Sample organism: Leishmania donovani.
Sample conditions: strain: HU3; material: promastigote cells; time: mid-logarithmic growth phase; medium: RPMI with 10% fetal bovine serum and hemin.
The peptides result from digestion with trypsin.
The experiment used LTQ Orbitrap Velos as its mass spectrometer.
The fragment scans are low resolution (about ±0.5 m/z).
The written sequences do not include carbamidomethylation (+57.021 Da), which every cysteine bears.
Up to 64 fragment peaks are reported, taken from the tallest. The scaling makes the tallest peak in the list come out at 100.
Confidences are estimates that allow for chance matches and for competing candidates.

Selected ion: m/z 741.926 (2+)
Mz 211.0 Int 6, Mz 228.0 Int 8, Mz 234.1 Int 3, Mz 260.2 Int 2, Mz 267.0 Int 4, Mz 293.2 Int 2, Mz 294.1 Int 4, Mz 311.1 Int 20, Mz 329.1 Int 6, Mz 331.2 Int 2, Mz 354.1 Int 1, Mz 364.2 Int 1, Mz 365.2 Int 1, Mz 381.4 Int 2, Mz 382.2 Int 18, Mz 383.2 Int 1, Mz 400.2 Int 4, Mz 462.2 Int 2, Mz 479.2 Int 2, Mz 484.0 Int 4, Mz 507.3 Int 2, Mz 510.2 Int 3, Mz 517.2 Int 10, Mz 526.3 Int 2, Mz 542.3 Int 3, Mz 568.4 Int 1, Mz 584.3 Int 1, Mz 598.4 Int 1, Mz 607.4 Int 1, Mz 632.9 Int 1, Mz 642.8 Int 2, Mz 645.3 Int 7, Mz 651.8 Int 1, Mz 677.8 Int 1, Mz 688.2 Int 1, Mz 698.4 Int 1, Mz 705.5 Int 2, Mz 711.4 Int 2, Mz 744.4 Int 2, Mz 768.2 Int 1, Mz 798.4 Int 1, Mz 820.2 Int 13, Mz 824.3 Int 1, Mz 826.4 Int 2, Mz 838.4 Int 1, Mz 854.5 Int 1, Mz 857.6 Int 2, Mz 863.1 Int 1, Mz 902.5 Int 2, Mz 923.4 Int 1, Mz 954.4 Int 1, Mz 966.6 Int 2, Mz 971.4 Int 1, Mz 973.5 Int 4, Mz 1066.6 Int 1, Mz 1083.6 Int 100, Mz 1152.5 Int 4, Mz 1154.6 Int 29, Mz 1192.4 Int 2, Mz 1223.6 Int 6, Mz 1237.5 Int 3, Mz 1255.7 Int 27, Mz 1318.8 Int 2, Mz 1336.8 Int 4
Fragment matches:
b2-NH3 211.0
b2 228.0
y2 260.2
b3-H2O 311.1
b3 329.1
y3 331.2
b4-H2O 382.2
b4 400.2
y4 517.2
y9++ 542.3
y5 645.3
a7 711.4
b8 838.4
b9 966.6
y9 1083.6
b10 1152.5
y10 1154.6
b11 1223.6
y11-H2O 1237.5
y11 1255.7
b12 1336.8
Sequence: NLTAPELVQWALK (99%)
Modified residues: none
Calculated mass: 1481.8242 Da
Matched intensity: 75%
Backbone bonds with an ion: 8 of 12
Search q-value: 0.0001